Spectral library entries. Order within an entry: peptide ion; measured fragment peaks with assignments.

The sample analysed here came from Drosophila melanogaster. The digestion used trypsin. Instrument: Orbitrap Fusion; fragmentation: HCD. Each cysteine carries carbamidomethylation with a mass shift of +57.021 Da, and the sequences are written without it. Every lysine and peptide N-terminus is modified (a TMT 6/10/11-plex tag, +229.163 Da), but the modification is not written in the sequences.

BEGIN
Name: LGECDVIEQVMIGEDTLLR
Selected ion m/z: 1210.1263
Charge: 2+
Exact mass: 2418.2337
peak_mz  Relative intensity  annotation
175.119  0.09  y1
176.160  0.04
188.159  0.05
227.962  0.09
230.170  1.00  tag ion
279.133  0.05
289.207  0.06
313.243  0.06
315.259  0.06  a1
317.202  0.28
343.253  0.09  b1
386.259  0.12
402.291  0.14
430.286  0.25
455.318  0.09
471.349  0.11
473.328  0.06
501.323  0.31  a3
502.333  0.15  y4
518.349  0.06
529.320  0.05  b3
601.387  0.10
629.382  0.47
636.392  0.15
672.425  0.07
700.419  0.61
749.475  0.22
785.509  0.06
803.426  0.04  y7
804.375  0.20  b5
813.503  0.50
830.491  0.05
853.466  0.04
858.488  0.08
864.502  0.04
903.446  0.10  b6
912.571  0.29
951.534  0.06
987.529  0.06
1016.530  0.07  b7
1041.613  0.32
1047.546  0.06  y9
1057.117  0.07
1065.572  0.05
1071.113  0.16
1100.619  0.06
1136.611  0.07
1145.572  0.08  b8
1154.697  0.12
1229.653  0.08
1265.656  0.04
1273.628  0.09  b9
1274.672  0.04  y11
1283.742  0.14
1328.726  0.07
1354.779  0.05
1378.739  0.05
1403.719  0.06  y12
1507.782  0.07
1516.806  0.05  y13
1606.851  0.04
1615.875  0.06  y14
1670.876  0.08
2076.995  0.05  y18
END
Chance of being right: 99%

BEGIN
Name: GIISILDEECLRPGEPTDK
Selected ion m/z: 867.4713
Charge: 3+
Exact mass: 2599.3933
peak_mz  Relative intensity  annotation
110.071  0.34
133.043  0.08  C(cam) immonium
136.075  0.08
155.081  0.08  internal-PG
176.159  0.13
188.159  0.12
201.122  0.09  internal-IS
227.961  0.33
230.169  1.00  tag ion
259.196  0.10  a1
284.123  0.08  internal-PGE
287.191  0.44  b1
372.281  0.32  a2
376.275  0.97  y1
393.233  0.10
400.275  0.69  b2
479.178  0.08
485.362  0.09  a3
513.359  0.35  b3
586.392  0.09
591.366  0.08
600.392  0.50  b4
605.309  0.09
606.315  0.11
613.385  0.09
689.400  0.44  y4
713.476  0.35  b5
765.891  0.12  y11^2+
768.463  0.25
805.371  0.08
814.390  0.08
814.949  0.08  b12^2+
815.448  0.17
826.558  0.15  b6
830.411  0.20  y12^2+
830.912  0.38  y12^2+ 13C
839.537  0.15
853.130  0.13
888.424  0.11
941.586  0.33  b7
944.970  0.13
956.506  0.11  b15^2+
972.519  0.58  y7
1001.008  0.08  y15^2+
1045.026  0.19
1070.626  0.12  b8
1095.881  0.09
1101.567  0.22
1111.592  0.10  y8-NH3
1113.572  0.48
1122.573  0.11
1186.623  0.12
1199.668  0.19  b9
1200.127  0.08
1215.128  0.10
1221.630  0.13
1222.139  0.91
1360.697  0.08
1491.635  0.08
1713.776  0.11
1730.796  0.14
1930.916  0.10
2285.144  0.18
2288.136  0.07
END
Chance of being right: 99%

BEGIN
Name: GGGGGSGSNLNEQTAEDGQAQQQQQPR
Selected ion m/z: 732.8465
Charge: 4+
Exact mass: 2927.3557
peak_mz  Relative intensity  annotation
145.061  0.11  internal-GS
173.092  0.19  internal-TA
175.119  0.37  y1
186.087  0.11  internal-GQ
187.071  0.14
190.082  0.12
200.103  0.13  internal-QA
201.087  0.12  internal-AE
212.103  0.16
226.082  0.12  internal-NE-H2O
227.959  0.13
230.170  0.34  tag ion
239.114  0.11
240.098  0.29
244.092  0.23  internal-NE
255.145  0.23  y2-NH3
257.124  0.22  internal-QQ
272.171  1.00  y2
283.103  0.11
289.161  0.12
292.653  0.21
301.113  0.21  internal-DGQ
321.163  0.26
344.677  0.18
364.680  0.13
368.156  0.14
372.151  0.16  internal-NEQ
376.275  0.37
380.696  0.11
383.701  0.11
400.230  0.32  y3
412.145  0.12
458.255  0.20  b4
483.183  0.12
487.248  0.28
504.334  0.13
515.277  0.40  b5
528.289  0.33  y4
574.314  0.15  a6
602.309  0.43  b6
639.322  0.13  y5-NH3
656.346  0.42  y5
659.330  0.44  b7
662.401  0.18
688.346  0.20
718.368  0.21  a8
728.350  0.27
746.362  0.40  b8
767.382  0.17  y6-NH3
784.404  0.59  y6
832.408  0.15  a9
842.396  0.11  b9-H2O
860.405  1.00  b9
874.409  0.33
875.412  0.38
895.438  0.14  y7-NH3
912.463  0.42  y7
946.451  0.12
973.492  0.29  b10
983.500  0.37  y8
1017.489  0.12
1087.530  0.10  b11
1168.580  0.17  y10
1283.608  0.20  y11
END
Chance of being right: 99%

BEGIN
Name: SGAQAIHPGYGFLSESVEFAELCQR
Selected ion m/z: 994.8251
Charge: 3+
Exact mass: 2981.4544
peak_mz  Relative intensity  annotation
110.071  0.94  H immonium
120.081  0.18  F immonium
136.075  0.17  Y immonium
169.775  0.09
175.119  0.26  y1
183.149  0.19
187.108  0.09  internal-SV
191.844  0.08
227.957  0.56
230.170  0.45  tag ion
274.130  0.10
294.181  0.13
308.762  0.08
317.181  0.10
323.264  0.09
331.709  0.09
340.398  0.09
376.171  0.09
376.276  0.23
417.194  0.12  internal-LSES
445.264  0.14  b3
451.748  0.09
466.242  0.10
494.241  0.19
496.281  0.08  b8^2+
504.331  0.08
514.969  0.08
536.982  0.10
573.318  0.36  b4
576.856  0.17
590.854  0.18
616.360  0.21  a5
631.338  0.10
634.832  0.17  b11^2+
644.357  1.00  b5
647.398  0.13
648.893  0.10
683.314  0.10
691.353  0.08
695.921  0.13
708.371  0.11  b12^2+
729.445  0.22  a6
738.849  0.10
757.440  0.78  b6
782.781  0.15
798.555  0.10
816.232  0.10
843.419  0.09
894.497  0.25  b7
924.444  0.10
962.494  0.10
964.507  0.11
991.544  0.11  b8
992.547  0.13  b8 13C
1053.557  0.13
1151.549  0.12  y9
1238.578  0.14  y10
1454.656  0.20  y12
1459.288  0.08
1567.737  0.10  y13
1702.716  0.10
2089.986  0.15
2239.903  0.12
3039.127  0.10
END
Chance of being right: 99%

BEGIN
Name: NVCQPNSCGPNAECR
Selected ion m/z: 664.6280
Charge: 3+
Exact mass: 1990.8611
peak_mz  Relative intensity  annotation
110.071  0.11
115.086  0.04
116.016  0.13
133.043  0.32  C(cam) immonium
136.075  0.05
158.092  0.04  y1-NH3
167.081  0.10
173.149  0.04
175.119  0.13  y1
178.064  0.08
182.081  0.06
184.108  0.07  internal-PN-CO
208.146  0.05
212.102  0.21  internal-PN
230.169  0.26  tag ion
256.654  0.07
281.124  0.04  internal-PNS-H2O
289.095  0.07  internal-CQ
293.651  0.12
299.134  0.12  internal-PNS
307.649  0.11
316.218  0.05  a1
318.122  0.06  y2-NH3
335.149  0.23  y2
344.212  0.36  b1
357.183  0.04
373.665  0.04  y6^2+
376.275  0.11
415.286  0.19  a2
443.281  0.45  b2
460.307  0.13
464.191  0.07  y3
477.232  0.06
512.302  0.17
513.334  0.06
535.228  0.12  y4
563.268  0.05
575.315  0.13  a3
586.295  0.06
603.311  0.49  b3
614.291  0.18
620.337  0.17
624.343  0.65
624.845  1.00
632.244  0.07  y5-NH3
640.360  0.05
649.271  0.14  y5
703.374  0.23  a4
714.358  0.05
729.299  0.04  y6-NH3
731.369  0.48  b4
746.323  0.27  y6
786.319  0.06  y7-NH3
803.345  0.37  y7
942.463  0.05  b6
963.375  0.14  y8
1050.406  0.19  y9
1089.558  0.07
1090.555  0.08
1092.568  0.07
1093.563  0.13
1164.448  0.09  y10
1244.480  0.06  y11-NH3
1261.500  0.12  y11
END
Chance of being right: 99%